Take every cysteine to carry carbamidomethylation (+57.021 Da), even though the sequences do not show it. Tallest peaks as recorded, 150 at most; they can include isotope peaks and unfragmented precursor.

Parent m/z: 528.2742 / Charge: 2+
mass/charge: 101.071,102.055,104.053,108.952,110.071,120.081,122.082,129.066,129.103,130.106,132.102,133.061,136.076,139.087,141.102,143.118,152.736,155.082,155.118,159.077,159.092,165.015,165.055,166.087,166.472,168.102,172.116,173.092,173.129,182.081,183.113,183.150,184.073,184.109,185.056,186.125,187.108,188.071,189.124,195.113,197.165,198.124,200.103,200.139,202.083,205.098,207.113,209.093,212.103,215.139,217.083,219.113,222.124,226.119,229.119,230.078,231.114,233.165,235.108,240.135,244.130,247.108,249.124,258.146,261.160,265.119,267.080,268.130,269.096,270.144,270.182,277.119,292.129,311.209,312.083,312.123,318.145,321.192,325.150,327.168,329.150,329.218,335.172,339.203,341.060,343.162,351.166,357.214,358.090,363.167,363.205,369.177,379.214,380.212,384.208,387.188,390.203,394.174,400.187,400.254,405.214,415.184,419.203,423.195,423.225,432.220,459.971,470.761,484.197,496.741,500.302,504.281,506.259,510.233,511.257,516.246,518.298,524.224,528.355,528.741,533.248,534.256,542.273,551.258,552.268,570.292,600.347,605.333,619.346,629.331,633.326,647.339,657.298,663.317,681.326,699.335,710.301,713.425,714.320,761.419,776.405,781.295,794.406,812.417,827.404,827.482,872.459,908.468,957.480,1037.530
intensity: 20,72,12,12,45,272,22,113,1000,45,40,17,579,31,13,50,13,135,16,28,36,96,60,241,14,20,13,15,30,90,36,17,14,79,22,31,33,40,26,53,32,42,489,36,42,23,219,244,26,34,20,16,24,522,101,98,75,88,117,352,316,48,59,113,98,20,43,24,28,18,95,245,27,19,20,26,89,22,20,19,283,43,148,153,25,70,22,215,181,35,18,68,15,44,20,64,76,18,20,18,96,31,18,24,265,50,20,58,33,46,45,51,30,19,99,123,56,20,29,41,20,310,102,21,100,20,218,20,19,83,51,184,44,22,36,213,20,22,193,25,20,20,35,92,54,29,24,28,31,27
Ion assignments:
mz,ion
166.087,y1 +F
423.225,y3 +KE
552.268,y4 +E
699.335,y5 +F
812.417,y6 +I
470.761,y7 2+ +K
244.130,b2 +DK
357.214,b3 +I
504.281,b4 +F
633.326,b5 +E
761.419,b6 +K
277.119,y2-H2O
405.214,y3-H2O
534.256,y4-H2O
681.326,y5-H2O
794.406,y6-H2O
226.119,b2-H2O
339.203,b3-H2O
872.459,b7-H2O
329.218,a3
605.333,a5
369.177,internal EKE-H2O
387.188,internal EKE
390.203,internal IFE
518.298,internal KIFE
102.055,imm. E
120.081,imm. F
Peptide call: DKIFEKEF, confident, 99%
Formula: C50H74N10O15
Monoisotopic mass: 1054.5335 Da
Mass error: +0.3 ppm
Share of listed intensity explained: 30%
Backbone bonds with an ion: 7 of 7
Neutral mass: 1054.534 Da
Order not fixed by the main ion series: none

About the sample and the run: The sample was obtained from Caenorhabditis elegans. Experimental condition: strain: syp-4::ha(ie29); gfp::cosa-1(meIs8); genotype: HA-tagged SYP-4, GFP-tagged COSA-1; material: meiotic nuclei from germline; time: young adult (48 hours after L1); medium: peptone-enriched nematode growth medium with E. coli OP50; treatment: bait: anti-HA antibody (SYP-4::HA); extract: anti-HA immunoprecipitation, in-gel digestion. Protease used: chymotrypsin.